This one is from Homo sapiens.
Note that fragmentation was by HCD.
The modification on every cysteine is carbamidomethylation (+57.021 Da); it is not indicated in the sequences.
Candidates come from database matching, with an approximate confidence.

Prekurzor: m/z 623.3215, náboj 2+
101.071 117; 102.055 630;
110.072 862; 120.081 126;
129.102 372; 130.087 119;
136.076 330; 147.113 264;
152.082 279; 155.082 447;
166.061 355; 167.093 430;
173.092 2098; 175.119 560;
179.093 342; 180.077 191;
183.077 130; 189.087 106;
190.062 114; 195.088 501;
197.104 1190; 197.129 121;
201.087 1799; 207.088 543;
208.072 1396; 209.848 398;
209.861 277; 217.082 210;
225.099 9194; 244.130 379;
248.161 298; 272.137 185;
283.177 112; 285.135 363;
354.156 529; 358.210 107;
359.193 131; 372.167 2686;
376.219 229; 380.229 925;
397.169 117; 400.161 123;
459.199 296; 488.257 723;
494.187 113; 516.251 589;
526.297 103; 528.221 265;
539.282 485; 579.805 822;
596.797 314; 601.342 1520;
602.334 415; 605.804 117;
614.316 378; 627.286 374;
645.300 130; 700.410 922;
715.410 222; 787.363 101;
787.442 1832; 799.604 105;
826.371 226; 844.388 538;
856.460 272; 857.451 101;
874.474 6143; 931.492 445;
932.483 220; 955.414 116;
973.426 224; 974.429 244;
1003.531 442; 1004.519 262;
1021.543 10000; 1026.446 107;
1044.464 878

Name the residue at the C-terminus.
Arginine, i.e. R.

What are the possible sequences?
#1 SHFSSVLAQNR, 99%

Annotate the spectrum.
175.119 -> y(1) +R, 488.257 -> y(4) +AQN, 601.342 -> y(5) +L, 700.410 -> y(6) +V, 787.442 -> y(7) +S, 874.474 -> y(8) +S, 1021.543 -> y(9) +F, 579.805 -> y(10)^2 +H, 225.099 -> b(2) +SH, 372.167 -> b(3) +F, 459.199 -> b(4) +S, 645.300 -> b(6) +SV, 272.137 -> y(2)-17, 856.460 -> y(8)-18, 857.451 -> y(8)-17, 1003.531 -> y(9)-18, 1004.519 -> y(9)-17, 207.088 -> b(2)-18, 354.156 -> b(3)-18, 528.221 -> b(5)-18, 627.286 -> b(6)-18, 197.104 -> a(2), 614.316 -> precursor-18^2, 285.135 -> internal HF, 101.071 -> Q immonium, 110.072 -> H immonium, 120.081 -> F immonium

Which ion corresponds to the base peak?
m/z 1021.543 = y(9); the last 9 residues (FSSVLAQNR), charge 1+.

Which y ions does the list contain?
y1, y4, y5, y6, y7, y8, y9 and y10.